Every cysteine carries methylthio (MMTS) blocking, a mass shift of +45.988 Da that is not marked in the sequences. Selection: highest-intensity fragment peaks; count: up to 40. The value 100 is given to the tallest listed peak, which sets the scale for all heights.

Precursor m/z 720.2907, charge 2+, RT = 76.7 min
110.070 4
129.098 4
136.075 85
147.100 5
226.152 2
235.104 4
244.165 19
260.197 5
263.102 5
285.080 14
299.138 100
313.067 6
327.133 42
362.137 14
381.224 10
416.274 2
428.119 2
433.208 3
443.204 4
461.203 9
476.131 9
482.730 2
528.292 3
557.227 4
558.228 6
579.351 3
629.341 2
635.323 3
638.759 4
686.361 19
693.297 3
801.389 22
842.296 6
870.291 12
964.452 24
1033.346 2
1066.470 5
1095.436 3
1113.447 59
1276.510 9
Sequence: YYCYDGTFHPK [99%]
Modifications: only the fixed ones | Chemical formula: C67H86N14O18S2 | Theoretical neutral mass: 1438.5686 Da | Bond coverage: 9 of 10 | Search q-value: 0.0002 | From protein: Sushi domain-containing protein (HPBE_LOCUS4422, A0A183FDR1) | Residues whose order the peaks leave open: P10-K11
What each peak is:
110.070 4 H immonium
129.098 4 none
136.075 85 Y immonium
147.100 5 none
226.152 2 none
235.104 4 none
244.165 19 y2
260.197 5 none
263.102 5 none
285.080 14 none
299.138 100 a2
313.067 6 int YC
327.133 42 b2
362.137 14 none
381.224 10 y3
416.274 2 none
428.119 2 none
433.208 3 none
443.204 4 int GTFH
461.203 9 none
476.131 9 b3
482.730 2 y8^2+
528.292 3 y4
557.227 4 y9^2+
558.228 6 none
579.351 3 none
629.341 2 y5
635.323 3 none
638.759 4 y10^2+
686.361 19 y6
693.297 3 none
801.389 22 y7
842.296 6 none
870.291 12 none
964.452 24 y8
1033.346 2 none
1066.470 5 none
1095.436 3 y9-H2O
1113.447 59 y9
1276.510 9 y10

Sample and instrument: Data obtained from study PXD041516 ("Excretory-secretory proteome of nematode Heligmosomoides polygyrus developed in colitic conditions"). Taxonomy: Heligmosomoides polygyrus bakeri. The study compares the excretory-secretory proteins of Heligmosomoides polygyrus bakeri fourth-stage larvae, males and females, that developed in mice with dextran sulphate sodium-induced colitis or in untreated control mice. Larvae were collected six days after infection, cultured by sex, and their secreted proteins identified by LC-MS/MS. Conditions of this sample: material: excretory-secretory products; time: L4 stage (6 days post infection). Proteolytic enzyme: trypsin. Data were collected on LTQ Orbitrap Elite.